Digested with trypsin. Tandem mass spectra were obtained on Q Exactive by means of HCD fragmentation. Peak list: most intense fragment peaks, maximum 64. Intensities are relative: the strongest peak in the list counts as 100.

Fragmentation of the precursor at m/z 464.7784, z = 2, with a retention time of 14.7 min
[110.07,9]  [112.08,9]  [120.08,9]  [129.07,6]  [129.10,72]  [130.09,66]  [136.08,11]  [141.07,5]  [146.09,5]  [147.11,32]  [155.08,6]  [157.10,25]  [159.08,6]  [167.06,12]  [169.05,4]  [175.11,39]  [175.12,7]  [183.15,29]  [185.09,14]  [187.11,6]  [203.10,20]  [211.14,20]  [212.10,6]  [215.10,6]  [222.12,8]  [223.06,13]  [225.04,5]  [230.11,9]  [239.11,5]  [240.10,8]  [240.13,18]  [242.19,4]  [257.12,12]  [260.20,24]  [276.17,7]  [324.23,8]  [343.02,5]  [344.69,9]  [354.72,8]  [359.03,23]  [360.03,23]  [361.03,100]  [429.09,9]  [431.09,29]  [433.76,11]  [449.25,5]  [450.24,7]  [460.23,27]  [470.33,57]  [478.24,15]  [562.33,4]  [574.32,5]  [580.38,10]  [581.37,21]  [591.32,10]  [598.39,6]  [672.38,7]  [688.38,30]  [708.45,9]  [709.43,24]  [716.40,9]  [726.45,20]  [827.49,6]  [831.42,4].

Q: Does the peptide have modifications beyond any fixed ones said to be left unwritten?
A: None.

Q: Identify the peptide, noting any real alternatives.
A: TTQQPIIK (confidence 99%)

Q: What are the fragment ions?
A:
129.10 → y1-H2O
130.09 → y1-NH3
147.11 → y1
175.11 → a2
185.09 → b2-H2O
203.10 → b2
242.19 → y2-H2O
260.20 → y2
324.23 → int PII
470.33 → y4
581.37 → y5-NH3
598.39 → y5
709.43 → y6-NH3
726.45 → y6

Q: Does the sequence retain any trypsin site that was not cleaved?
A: No, none.

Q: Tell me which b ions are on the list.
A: b2.